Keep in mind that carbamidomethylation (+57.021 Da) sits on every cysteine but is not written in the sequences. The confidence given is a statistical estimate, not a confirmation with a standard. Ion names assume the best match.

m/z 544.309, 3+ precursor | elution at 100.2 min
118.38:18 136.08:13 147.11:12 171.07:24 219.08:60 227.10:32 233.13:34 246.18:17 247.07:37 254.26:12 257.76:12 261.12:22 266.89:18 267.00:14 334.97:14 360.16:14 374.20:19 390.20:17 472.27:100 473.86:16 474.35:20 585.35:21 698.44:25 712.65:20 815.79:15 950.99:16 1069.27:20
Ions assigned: [(147.11, "y1 +K"), (246.18, "y2 +V"), (472.27, "y4 +PE"), (585.35, "y5 +L"), (698.44, "y6 +L"), (247.07, "b2 +DM"), (360.16, "b3 +L"), (219.08, "a2"), (227.10, "internal PE"), (233.13, "internal PY-CO"), (261.12, "internal PY"), (374.20, "internal LPY"), (136.08, "Y immonium")]
Putative peptide: DMLPYLSLLLPEVK
Conf.: 0.99
Other possibilities: -
Modified residues: none
Theoretical neutral mass: 1629.9052 Da
Cleavages seen: 7 of 13
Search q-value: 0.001
Order taken from the database: D1-M2, P4-L8, P11-E12

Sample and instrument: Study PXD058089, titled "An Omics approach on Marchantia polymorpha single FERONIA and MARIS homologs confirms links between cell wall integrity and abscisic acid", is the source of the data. Organism of origin: Marchantia polymorpha. The sample: run type: fraction series; material: thallus with rhizoids; pooled conditions: Tak-1, Tak-2, Mpfer-1, Mpmri-1; extract: strong cation exchange fractionation; fraction: SCX fraction 8. Digest: trypsin. Instrument and fragmentation method: Q Exactive Plus, HCD.